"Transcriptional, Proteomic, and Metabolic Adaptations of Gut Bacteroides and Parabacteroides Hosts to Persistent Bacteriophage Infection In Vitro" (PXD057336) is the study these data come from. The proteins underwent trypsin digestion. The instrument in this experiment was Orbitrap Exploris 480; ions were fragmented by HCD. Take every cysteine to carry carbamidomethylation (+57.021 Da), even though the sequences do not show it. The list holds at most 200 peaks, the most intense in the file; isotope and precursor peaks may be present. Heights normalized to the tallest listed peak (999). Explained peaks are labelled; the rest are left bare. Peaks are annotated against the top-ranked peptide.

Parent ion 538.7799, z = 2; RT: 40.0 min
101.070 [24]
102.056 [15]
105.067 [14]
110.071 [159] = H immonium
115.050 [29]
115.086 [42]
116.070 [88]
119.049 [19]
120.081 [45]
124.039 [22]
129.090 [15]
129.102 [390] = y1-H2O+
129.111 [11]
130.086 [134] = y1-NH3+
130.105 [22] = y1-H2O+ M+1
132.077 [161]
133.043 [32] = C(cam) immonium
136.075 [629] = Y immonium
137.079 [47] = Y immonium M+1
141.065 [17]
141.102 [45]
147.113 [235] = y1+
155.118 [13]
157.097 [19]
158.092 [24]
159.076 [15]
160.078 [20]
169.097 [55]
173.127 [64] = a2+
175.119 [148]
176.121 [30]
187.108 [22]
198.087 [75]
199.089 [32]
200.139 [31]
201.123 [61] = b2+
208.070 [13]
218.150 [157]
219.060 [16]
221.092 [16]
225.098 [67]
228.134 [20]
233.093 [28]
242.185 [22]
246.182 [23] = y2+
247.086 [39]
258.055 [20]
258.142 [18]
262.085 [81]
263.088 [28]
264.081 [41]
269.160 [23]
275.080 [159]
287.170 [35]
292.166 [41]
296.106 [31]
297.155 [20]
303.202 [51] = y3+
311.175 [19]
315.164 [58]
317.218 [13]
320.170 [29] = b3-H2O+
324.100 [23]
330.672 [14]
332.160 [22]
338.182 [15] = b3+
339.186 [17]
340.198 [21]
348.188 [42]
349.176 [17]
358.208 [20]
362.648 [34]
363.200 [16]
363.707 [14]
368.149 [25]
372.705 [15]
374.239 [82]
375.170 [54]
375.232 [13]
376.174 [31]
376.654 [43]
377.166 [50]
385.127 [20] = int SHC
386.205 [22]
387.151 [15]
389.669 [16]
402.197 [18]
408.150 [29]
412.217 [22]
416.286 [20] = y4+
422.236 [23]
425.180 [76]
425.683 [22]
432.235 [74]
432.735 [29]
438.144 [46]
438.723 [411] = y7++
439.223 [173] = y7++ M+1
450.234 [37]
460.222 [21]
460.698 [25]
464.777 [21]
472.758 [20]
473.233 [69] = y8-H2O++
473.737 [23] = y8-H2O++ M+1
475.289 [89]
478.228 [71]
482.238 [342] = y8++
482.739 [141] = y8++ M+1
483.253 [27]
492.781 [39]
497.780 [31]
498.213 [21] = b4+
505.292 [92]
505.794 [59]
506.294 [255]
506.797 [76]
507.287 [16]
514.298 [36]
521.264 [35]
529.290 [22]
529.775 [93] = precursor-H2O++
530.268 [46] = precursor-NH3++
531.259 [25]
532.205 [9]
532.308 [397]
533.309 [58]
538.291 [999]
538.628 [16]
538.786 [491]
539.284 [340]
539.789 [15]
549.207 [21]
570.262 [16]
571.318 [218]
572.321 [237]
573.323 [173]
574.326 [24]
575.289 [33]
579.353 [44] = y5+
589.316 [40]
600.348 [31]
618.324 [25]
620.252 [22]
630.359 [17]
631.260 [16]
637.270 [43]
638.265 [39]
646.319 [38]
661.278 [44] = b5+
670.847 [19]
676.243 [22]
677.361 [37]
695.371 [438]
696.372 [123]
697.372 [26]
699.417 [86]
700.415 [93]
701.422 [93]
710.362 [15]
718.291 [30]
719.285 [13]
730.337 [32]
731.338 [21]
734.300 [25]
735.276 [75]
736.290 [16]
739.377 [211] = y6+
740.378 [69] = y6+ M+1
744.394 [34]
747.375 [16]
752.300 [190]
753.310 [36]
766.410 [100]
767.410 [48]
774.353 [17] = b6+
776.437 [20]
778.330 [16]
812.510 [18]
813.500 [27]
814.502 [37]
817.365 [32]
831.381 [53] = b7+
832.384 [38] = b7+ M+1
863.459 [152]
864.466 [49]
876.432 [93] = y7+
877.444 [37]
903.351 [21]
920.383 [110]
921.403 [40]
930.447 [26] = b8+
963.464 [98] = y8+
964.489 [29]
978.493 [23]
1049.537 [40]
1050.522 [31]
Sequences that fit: {"ISHCYIGVK": "firm"}
Modified residues: only the fixed ones; Formula: C48H77N13O13S; Calculated mass: 1075.5485 Da; Matched intensity: 29%; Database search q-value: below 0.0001; Observed mass: 1075.545 Da; Order taken from the database: none
Probable second peptide in the scan: NCYKADPAYGTGVAK (3+), giving y2+ 218.150, b2+ 275.080, y3+ 317.218, y4+ 374.239, b3+ 438.144, y5+ 475.289, y6+ 532.308, y7+ 695.371, b6+ 752.300, y8+ 766.410, y9+ 863.459, y10+ 978.493